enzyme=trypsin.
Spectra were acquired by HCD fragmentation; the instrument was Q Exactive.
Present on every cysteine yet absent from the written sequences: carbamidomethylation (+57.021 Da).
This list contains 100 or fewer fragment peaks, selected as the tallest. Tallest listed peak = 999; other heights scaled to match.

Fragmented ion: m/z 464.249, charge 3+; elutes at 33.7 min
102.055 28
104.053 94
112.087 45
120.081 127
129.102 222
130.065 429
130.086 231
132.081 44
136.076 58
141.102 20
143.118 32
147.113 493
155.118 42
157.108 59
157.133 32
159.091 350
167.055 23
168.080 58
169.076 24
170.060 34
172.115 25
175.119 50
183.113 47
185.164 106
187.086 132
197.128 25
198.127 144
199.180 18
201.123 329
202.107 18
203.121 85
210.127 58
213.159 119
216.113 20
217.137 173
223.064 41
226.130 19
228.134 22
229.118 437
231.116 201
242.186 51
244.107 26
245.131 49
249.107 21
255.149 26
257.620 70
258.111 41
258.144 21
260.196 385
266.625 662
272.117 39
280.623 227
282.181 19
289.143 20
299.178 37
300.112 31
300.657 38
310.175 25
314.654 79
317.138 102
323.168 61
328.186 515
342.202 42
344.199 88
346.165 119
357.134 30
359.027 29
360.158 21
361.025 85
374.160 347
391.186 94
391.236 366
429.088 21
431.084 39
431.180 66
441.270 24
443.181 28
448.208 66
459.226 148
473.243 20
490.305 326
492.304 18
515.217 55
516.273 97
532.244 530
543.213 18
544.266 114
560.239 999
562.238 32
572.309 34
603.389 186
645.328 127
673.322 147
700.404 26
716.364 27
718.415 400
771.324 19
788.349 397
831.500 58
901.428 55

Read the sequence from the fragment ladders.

Precursor: m/z 464.249; charge: 3+; neutral mass: 1389.725 Da.

The y ions, taken from the C-terminus, build up from water plus a proton (19.018):
y1 147.113: +128.095 = K
y2 260.196: +113.083 = L/I
y3 391.236: +131.040 = M
y4 490.305: +99.069 = V
y5 603.389: +113.084 = L/I
y6 718.415: +115.026 = D
y7 831.500: +113.085 = L/I
How far from the last y ion to MH+? 559.23 = an unassigned stretch

Series: b; read from: N-terminus; start: a proton (1.007):
b2 317.138: +316.131 = maybe C(+57.02) + R; order not shown
b3 374.160: +57.022 = G
b4 560.239: +186.079 = W
b5 673.322: +113.083 = L/I
b6 788.349: +115.027 = D
b7 901.428: +113.079 = L/I

The steps fix [gap 316.131]GWLDLVMLK, where a mass stands for residues that they leave open. Any L could be I.

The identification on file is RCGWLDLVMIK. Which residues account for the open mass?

316.131 Da is RC[Carbamidomethyl], whose residues add up to 316.132.
The peptide's calculated mass is 1389.726 Da.

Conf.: secure
Ions assigned:
M immonium	104.053
R-NH3 immonium	112.087
y(1)-H2O	129.102
y(1)-NH3	130.086
y(1)	147.113
W immonium	159.091
internal-LV-CO	185.164
internal-LD-CO	201.123
internal-VM-CO	203.121
internal-LV	213.159
internal-GW-CO	216.113
internal-MI-CO	217.137
internal-LD	229.118
internal-VM	231.116
y(2)-H2O	242.186
internal-GW	244.107
internal-MI	245.131
y(2)	260.196
b(4)^2	280.623
a(2)	289.143
b(2)-NH3	300.112
b(2)	317.138
internal-DLV	328.186
internal-LDL	342.202
internal-LVM	344.199
a(3)	346.165
b(3)-NH3	357.134
b(3)	374.160
y(3)	391.236
internal-LDLV	441.270
internal-DLVM	459.226
y(4)	490.305
a(4)	532.244
b(4)-NH3	543.213
b(4)	560.239
y(5)	603.389
a(5)	645.328
b(5)	673.322
y(6)-H2O	700.404
y(6)	718.415
b(6)-NH3	771.324
b(6)	788.349
y(7)	831.500
b(7)	901.428